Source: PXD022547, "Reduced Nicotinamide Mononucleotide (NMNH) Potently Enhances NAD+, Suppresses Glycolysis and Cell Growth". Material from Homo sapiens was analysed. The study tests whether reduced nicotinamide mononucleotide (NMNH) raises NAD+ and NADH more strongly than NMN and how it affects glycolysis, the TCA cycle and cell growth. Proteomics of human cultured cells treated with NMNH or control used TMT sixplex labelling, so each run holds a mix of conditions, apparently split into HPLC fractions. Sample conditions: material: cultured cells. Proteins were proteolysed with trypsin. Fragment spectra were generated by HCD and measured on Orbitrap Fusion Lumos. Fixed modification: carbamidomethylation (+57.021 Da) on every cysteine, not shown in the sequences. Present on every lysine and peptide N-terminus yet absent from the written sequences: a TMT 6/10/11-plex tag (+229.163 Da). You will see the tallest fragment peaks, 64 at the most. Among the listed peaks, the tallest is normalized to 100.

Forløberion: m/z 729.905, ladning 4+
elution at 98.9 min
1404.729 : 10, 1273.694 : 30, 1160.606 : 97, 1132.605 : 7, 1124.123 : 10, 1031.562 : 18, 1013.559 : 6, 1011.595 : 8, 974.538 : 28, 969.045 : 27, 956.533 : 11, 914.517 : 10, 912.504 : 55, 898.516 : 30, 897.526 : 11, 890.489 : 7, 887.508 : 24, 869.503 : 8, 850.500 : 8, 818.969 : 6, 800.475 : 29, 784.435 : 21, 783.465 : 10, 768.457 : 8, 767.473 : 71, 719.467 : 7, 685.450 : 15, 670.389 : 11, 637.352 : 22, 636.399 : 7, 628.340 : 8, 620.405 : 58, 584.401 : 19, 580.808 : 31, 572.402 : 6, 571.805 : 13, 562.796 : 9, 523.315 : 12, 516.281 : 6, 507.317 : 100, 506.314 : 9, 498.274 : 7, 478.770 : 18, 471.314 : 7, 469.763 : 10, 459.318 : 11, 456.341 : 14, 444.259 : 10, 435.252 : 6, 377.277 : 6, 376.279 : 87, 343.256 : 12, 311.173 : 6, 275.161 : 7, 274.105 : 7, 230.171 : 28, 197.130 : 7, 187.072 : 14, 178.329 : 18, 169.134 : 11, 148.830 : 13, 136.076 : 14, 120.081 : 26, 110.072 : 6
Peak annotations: 376.279 y1, 507.317 y2, 670.389 y3, 343.256 b1, 471.314 b2, 784.435 b5, 897.526 b6, 912.504 b13 2+, 969.045 b14 2+, 1124.123 b17 2+, 311.173 int(PVN), 136.076 imm. Y, 230.171 intact tag
Sequence: IQPDTIIQVWREDIPVNYMK (very likely, 90%)
Mods: only the fixed ones
Elemental formula: C128[13C]8H216N30[15N]2O36S
Matched intensity: 32%
Taxon: Homo sapiens
Observed mass: 2915.591 Da